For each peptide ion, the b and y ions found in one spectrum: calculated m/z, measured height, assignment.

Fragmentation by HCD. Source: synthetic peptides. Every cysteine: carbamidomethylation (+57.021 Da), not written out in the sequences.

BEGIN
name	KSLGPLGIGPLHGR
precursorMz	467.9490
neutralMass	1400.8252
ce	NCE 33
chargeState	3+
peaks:
[175.119]=700 "y1", [185.103]=700 "y3^2", [216.134]=200 "b2"
[232.140]=1500 "y2", [241.645]=300 "y4^2", [242.150]=300 "b5^2"
[290.172]=2500 "y5^2", [318.682]=4199 "y6^2", [327.203]=200 "b7^2"
[329.218]=200 "b3", [369.199]=3899 "y3", [375.224]=300 "y7^2"
[386.240]=1300 "b4", [403.735]=600 "y8^2", [460.277]=100 "y9^2"
[482.283]=2000 "y4", [483.293]=1200 "b5", [508.804]=900 "y10^2"
[537.314]=1000 "y11^2", [579.336]=4800 "y5", [593.856]=200 "y12^2"
[596.377]=400 "b6", [636.358]=10000 "y6", [637.372]=3000 "y13^2"
[653.398]=4500 "b7", [749.442]=1100 "y7", [766.482]=500 "b8"
[806.463]=3101 "y8", [823.504]=700 "b9", [919.547]=600 "y9"
[920.556]=200 "b10", [1016.600]=300 "y10", [1073.621]=400 "y11"
END

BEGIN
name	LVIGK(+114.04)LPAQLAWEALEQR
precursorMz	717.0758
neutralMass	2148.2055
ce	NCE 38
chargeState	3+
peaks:
[175.119]=3301 "y1", [213.160]=8101 "b2", [303.178]=3899 "y2"
[326.244]=700 "b3", [383.265]=300 "b4", [432.220]=2400 "y3"
[545.304]=3701 "y4", [616.341]=10000 "y5", [625.403]=1200 "b5"
[738.487]=1300 "b6", [745.384]=7998 "y6", [931.463]=10000 "y7"
[1002.500]=7100 "y8", [1034.636]=1100 "b9", [1115.584]=2600 "y9"
[1218.757]=300 "b11", [1243.643]=1000 "y10", [1314.680]=600 "y11"
[1411.733]=6401 "y12", [1524.817]=600 "y13"
END

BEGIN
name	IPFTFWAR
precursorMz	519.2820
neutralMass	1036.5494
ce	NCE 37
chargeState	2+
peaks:
[175.119]=1600 "y1", [211.144]=900 "b2", [246.156]=500 "y2"
[358.213]=100 "b3", [432.235]=1500 "y3", [462.740]=1200 "y7^2"
[579.304]=2900 "y4", [680.352]=10000 "y5", [827.420]=9102 "y6"
[924.473]=3501 "y7"
END

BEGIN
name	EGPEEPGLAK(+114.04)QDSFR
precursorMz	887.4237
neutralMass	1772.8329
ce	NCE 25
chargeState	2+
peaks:
[175.119]=200 "y1", [284.124]=300 "b3", [322.187]=100 "y2"
[409.219]=600 "y3", [413.167]=500 "b4", [542.209]=2000 "b5"
[616.823]=3701 "y10^2", [639.262]=100 "b6", [652.305]=800 "y5"
[681.344]=500 "y11^2", [794.392]=2300 "y13^2", [809.368]=500 "b8"
[822.902]=600 "y14^2", [880.405]=300 "b9", [894.443]=1100 "y6"
[965.480]=1700 "y7", [1078.564]=300 "y8", [1122.543]=200 "b10"
[1135.585]=600 "y9", [1232.638]=10000 "y10", [1250.601]=100 "b11"
[1361.681]=800 "y11", [1365.628]=200 "b12"
END

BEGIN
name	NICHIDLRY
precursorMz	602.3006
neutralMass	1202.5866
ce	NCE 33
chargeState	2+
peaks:
[182.081]=400 "y1", [228.134]=2200 "b2", [338.182]=700 "y2"
[388.165]=1500 "b3", [408.722]=2300 "y6^2", [451.266]=10000 "y3"
[488.737]=6099 "y7^2", [511.764]=700 "b8^2", [525.224]=1500 "b4"
[545.279]=1100 "y8^2", [566.293]=3201 "y4", [638.308]=600 "b5"
[679.377]=4299 "y5", [753.335]=2400 "b6", [816.436]=6401 "y6"
[866.419]=100 "b7", [976.467]=9902 "y7"
END